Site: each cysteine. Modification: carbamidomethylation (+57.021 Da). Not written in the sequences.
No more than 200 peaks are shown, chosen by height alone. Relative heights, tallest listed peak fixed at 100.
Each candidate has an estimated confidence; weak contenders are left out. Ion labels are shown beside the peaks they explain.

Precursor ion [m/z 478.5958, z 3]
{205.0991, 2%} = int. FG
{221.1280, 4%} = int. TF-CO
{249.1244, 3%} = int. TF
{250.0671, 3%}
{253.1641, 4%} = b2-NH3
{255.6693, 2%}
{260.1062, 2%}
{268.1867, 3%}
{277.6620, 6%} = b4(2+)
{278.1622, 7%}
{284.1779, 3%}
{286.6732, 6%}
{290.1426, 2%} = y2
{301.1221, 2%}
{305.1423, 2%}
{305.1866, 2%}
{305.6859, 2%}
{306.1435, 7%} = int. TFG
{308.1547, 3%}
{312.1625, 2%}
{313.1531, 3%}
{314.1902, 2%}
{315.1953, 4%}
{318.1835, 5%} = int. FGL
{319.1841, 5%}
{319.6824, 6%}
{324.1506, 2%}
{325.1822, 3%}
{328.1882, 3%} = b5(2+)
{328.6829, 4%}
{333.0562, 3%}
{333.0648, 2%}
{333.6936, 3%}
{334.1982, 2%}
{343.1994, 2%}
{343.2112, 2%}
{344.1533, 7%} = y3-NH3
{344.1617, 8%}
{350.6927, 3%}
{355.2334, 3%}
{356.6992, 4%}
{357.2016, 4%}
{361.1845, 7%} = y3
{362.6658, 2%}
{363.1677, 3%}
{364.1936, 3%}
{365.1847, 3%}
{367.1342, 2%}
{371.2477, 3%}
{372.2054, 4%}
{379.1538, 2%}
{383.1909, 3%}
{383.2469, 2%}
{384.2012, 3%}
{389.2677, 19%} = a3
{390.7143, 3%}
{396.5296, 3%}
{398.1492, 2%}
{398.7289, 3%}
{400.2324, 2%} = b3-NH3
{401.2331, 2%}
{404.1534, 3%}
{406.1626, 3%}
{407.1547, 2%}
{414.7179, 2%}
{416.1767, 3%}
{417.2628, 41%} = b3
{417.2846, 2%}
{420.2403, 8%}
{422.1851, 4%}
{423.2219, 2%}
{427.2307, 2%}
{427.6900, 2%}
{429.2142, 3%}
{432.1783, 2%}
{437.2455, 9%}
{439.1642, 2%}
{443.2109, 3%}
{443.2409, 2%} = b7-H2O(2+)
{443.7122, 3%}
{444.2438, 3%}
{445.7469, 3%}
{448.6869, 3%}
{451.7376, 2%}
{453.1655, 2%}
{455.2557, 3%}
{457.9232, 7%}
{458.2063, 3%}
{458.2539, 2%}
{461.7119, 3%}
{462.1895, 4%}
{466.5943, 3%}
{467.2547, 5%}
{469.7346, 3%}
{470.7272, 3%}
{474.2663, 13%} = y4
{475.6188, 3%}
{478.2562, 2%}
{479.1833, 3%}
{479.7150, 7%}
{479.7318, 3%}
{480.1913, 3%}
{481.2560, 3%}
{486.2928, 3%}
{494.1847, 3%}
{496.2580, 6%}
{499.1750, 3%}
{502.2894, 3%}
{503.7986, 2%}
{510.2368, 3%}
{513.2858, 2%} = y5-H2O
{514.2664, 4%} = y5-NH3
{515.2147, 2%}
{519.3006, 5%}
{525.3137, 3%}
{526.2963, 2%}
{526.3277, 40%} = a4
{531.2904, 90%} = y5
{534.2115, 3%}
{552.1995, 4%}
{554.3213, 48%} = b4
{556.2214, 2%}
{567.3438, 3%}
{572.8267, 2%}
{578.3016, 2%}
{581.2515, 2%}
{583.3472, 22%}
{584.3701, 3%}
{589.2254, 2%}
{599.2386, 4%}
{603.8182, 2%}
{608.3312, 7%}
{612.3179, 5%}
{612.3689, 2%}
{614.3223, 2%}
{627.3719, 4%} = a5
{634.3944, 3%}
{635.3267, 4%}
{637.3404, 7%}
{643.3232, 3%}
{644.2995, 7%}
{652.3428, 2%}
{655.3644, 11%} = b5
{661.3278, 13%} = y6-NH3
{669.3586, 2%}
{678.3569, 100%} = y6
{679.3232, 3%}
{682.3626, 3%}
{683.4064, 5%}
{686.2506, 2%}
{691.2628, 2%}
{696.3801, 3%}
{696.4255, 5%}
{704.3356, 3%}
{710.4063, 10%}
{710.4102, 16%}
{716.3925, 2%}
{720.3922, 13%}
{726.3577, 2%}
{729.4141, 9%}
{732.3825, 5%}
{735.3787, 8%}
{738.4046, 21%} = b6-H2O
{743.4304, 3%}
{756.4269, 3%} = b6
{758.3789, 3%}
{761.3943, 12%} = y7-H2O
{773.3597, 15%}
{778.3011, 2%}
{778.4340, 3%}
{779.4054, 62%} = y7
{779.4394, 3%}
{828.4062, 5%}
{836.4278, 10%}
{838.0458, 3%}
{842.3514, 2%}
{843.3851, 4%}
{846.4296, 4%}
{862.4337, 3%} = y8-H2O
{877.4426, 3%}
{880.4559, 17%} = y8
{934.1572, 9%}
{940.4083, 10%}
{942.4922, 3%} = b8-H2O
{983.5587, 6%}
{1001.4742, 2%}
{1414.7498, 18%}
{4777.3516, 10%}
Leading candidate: RLFHTTFGLADR (0.50); else RIFHTTFGLADR (0.50)

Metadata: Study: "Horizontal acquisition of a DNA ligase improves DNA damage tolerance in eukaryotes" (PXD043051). The sample derives from Adineta vaga. Experimental condition: material: whole animal soluble protein extract. The protease used was trypsin. Measurements were performed with timsTOF Pro as the instrument.